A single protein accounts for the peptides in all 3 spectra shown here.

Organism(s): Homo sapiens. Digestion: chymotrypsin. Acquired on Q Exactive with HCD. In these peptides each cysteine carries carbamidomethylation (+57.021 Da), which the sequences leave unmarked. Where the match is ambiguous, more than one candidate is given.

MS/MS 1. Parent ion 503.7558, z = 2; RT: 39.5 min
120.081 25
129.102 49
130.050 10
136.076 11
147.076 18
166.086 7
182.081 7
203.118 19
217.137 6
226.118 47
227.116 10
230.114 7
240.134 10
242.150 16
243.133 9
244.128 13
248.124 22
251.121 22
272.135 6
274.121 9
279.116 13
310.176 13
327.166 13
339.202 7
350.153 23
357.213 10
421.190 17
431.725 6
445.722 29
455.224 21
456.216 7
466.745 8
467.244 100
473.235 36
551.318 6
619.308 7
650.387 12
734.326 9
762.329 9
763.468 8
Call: FMAAIPQTQ
Match confidence: confident, 99%
Matched peaks: y1 (147.08), y2 (248.12), y4 (473.24), b2 (279.12), b3 (350.15), b4 (421.19), y1-NH3 (130.05), y2-H2O (230.11), y4-H2O (455.22), a2 (251.12), MAA internal (274.12), PQT internal (327.17), IPQ internal (339.20), immonium F (120.08)

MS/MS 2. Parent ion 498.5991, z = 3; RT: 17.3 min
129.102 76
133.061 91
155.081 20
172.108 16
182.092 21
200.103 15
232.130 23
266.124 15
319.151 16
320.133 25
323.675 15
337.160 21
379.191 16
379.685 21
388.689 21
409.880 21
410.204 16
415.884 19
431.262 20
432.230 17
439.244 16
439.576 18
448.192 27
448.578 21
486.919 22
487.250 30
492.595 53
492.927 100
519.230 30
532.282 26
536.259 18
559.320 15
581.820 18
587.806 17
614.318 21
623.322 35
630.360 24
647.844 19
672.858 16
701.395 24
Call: QAHQAKEAAQKAVN
Match confidence: confident, 99%
Matched peaks: y1 (133.06), y2 (232.13), y4 (431.26), y5 (559.32), y6 (630.36), y7 (701.40), y12(2+) (647.84), b2 (200.10), b3 (337.16), b5 (536.26), b2-H2O (182.09), b3-H2O (319.15), b3-NH3 (320.13), b4-NH3 (448.19), b5-NH3 (519.23), b6-H2O(2+) (323.68), b7-NH3(2+) (388.69), b11-NH3(2+) (587.81), b12-NH3(2+) (623.32), b13-NH3(2+) (672.86), a2 (172.11), prec-H2O(3+) (492.60), prec-NH3(3+) (492.93), HQ internal (266.12)

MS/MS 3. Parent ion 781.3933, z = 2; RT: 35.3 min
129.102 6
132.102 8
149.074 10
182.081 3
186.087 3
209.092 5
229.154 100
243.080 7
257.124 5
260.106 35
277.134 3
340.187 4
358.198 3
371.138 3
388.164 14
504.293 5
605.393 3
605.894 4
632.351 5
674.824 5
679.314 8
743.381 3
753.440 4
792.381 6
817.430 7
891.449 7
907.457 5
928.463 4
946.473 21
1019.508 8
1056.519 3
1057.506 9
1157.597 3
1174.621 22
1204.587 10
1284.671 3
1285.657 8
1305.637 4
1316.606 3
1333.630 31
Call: MQQPAVHVQGQEPL
Match confidence: confident, 99%
Matched peaks: y1 (132.10), y2 (229.15), y3 (358.20), y8 (907.46), y11 (1174.62), b2 (260.11), b3 (388.16), b7 (792.38), b8 (891.45), b9 (1019.51), b11 (1204.59), b12 (1333.63), y3-H2O (340.19), y11-NH3 (1157.60), y12-H2O (1284.67), y12-NH3 (1285.66), b2-NH3 (243.08), b3-NH3 (371.14), b12-NH3 (1316.61), a12 (1305.64), QG internal (186.09), QQ internal (257.12), PAVHV internal (504.29), PAVHVQ internal (632.35)

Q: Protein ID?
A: Polyadenylate-binding protein 1 (PABPC1, P11940).

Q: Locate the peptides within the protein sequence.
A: FMAAIPQTQ (409-417), MQQPAVHVQGQEPL (532-545), QAHQAKEAAQKAVN (615-628).

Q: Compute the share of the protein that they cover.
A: Coverage by residue: 37 of 636 (6%).